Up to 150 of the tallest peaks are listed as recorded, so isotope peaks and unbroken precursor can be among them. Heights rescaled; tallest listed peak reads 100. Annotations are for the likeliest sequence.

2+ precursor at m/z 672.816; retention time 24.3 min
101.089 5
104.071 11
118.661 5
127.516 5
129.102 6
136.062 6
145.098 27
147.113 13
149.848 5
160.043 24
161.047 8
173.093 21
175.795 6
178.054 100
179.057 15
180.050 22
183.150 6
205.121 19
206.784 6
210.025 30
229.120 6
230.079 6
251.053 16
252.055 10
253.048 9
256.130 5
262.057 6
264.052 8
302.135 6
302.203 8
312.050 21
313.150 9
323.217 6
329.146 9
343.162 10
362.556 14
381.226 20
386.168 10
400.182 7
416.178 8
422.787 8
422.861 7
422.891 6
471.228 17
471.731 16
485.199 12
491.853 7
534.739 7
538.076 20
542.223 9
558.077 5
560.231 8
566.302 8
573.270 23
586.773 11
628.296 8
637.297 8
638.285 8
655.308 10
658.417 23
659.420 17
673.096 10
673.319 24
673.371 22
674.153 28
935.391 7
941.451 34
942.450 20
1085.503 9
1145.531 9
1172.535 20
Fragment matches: 147.11 (y1 +K), 381.23 (y3 +PH), 566.30 (y5 +GQ), 941.45 (y8 +PDY), 471.23 (y8 2+), 1085.50 (y10 +GS), 1172.54 (y11 +S), 586.77 (y11 2+), 173.09 (b2 +TA), 129.10 (y1-H2O), 534.74 (y10-NH3 2+), 386.17 (b5-H2O), 145.10 (a2), 329.15 (int(SGSP)), 471.73 (y8 2+ isotope), 942.45 (y8 isotope)
Possible identities:
1. TASGSPDYGQPHK (99%)
Mods: none | Chemical formula: C57H85N17O21 | Calculated monoisotopic mass: 1343.6106 Da | Explained intensity: 26% | Source protein: Friend leukemia integration 1 transcription factor (FLI1, Q01543) | Residues: 35-47 | Taxon: Homo sapiens | Precursor neutral mass: 1343.617 Da

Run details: The sample originates from Homo sapiens. Experimental condition: strain: NB4; material: cells; extract: neutravidin pulldown of biotinylated proteins; method: BioID, label-free DDA, Q Exactive HF-X. The proteins had been digested by trypsin. Fragmentation method: HCD.